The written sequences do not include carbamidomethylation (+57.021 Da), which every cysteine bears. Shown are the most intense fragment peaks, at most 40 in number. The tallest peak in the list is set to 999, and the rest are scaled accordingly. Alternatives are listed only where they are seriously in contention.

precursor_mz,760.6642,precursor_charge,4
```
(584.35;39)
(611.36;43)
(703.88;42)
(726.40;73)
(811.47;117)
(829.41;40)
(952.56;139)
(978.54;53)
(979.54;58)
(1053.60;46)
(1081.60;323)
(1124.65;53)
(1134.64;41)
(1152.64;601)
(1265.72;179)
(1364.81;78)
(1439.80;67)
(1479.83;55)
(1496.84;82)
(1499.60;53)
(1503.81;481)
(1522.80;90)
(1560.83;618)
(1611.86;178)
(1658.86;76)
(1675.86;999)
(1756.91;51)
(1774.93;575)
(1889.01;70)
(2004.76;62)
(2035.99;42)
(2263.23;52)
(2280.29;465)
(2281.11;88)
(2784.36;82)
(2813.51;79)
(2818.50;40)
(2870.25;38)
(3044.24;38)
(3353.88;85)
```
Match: TNFIHLILEALVDGPPM(ox)LASAHVSRPPK
Probability: 90%
Molecular formula: C138H223N37O38S | Mass error: -3.2 ppm | Backbone bonds with an ion: 11 of 27 | Protein match: Inactive glycosyltransferase 25 family member 3 (Cercam, A3KGW5) | Position in protein: 282-309 | Protein's organism: Mus musculus | Neutral mass: 3038.628 Da | Stretches of unproven order: T1-L6, P16-A19, S20-V23, S24-K28
Peaks accounted for: y5 584.35, y9 978.54, y13²⁺ 703.88, y14 1503.81, y15 1560.83, y16 1675.86, y17 1774.93, b6 726.40, b8 952.56, b9 1081.60, b10 1152.64, b11 1265.72, b13 1479.83, y14-CH4SO 1439.80, y15-CH4SO 1496.84, y16-CH4SO 1611.86, y17-H2O 1756.91, a9 1053.60, a10 1124.65, y9+i 979.54

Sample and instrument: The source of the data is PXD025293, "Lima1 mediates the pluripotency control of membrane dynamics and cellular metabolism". Taxonomy: Mus musculus. Experimental condition: treatment: proximity-dependent biotinylation of Lima1 interactors; extract: anti-biotin antibody enrichment of biotinylated peptides. Digested with trypsin. The measurements were made on timsTOF Pro. Multiply charged fragments may be listed at their singly charged m/z, since the data were charge-deconvoluted.